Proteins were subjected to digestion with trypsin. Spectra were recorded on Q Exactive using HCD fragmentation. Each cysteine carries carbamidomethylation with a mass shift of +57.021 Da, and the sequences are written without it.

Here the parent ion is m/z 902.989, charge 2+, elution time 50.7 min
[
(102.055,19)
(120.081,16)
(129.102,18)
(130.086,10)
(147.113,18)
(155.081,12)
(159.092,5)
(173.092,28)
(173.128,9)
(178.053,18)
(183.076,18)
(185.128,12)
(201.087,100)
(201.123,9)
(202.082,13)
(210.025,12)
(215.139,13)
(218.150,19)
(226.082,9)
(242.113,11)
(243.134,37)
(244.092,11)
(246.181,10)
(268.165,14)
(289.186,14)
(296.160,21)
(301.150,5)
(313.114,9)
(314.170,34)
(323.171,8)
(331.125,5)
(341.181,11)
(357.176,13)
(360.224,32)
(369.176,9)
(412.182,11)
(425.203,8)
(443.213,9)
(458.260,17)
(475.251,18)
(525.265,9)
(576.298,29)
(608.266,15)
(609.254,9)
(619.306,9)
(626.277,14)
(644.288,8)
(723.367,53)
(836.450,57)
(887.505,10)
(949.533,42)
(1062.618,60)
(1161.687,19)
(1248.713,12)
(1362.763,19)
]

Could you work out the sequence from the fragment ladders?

For the precursor at m/z 902.989 in charge state 2+, the neutral mass is 1803.963 Da.

y ladder (C-terminus first), start = water + proton (19.018):
y1 147.113: +128.095 = K
y2 218.150: +71.037 = A
y3 289.186: +71.036 = A
y4 360.224: +71.038 = A
y5 475.251: +115.027 = D
y6 576.298: +101.047 = T
y7 723.367: +147.069 = F
y8 836.450: +113.083 = L/I
y9 949.533: +113.083 = L/I
y10 1062.618: +113.085 = L/I
y11 1161.687: +99.069 = V
y12 1248.713: +87.026 = S
y13 1362.763: +114.050 = N
The gap from the last y ion to the whole peptide (MH+) is 442.21, which corresponds to a stretch of undetermined residues

The b ladder begins at 1.007 (a proton) and is read from the N-terminus:
b2 201.087: +200.080 = a gap that may be A + E (this step gives no order)
b3 314.170: +113.083 = L/I
b4 443.213: +129.043 = E
b6 644.288: +201.075 = a gap that may be N + S (this step gives no order)

That gives (200.080 Da)LENSVLLLFTDAAAK; these steps do not settle the rest. Any L could be I.

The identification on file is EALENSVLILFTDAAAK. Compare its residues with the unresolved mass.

Gap 200.080 -> EA (200.080)
Whole peptide: calculated 1803.962 Da, measured 1803.963.

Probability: 0.99
Identified fragments:
a1: 102.055
immonium F: 120.081
y1-H2O: 129.102
y1-NH3: 130.086
y1: 147.113
a2: 173.092
b2-H2O: 183.076
int(AL): 185.128
b2: 201.087
y2-NH3: 201.123
int(NS): 202.082
int(LE-CO): 215.139
y2: 218.150
int(EN-H2O): 226.082
int(LE): 243.134
int(EN): 244.092
y3: 289.186
b3-H2O: 296.160
int(NSV): 301.150
int(ENS-H2O): 313.114
b3: 314.170
int(ENS): 331.125
int(LEN): 357.176
y4: 360.224
b4-H2O: 425.203
b4: 443.213
y5: 475.251
y6: 576.298
b6-H2O: 626.277
b6: 644.288
y7: 723.367
y8: 836.450
y9: 949.533
y10: 1062.618
y11: 1161.687
y12: 1248.713
y13: 1362.763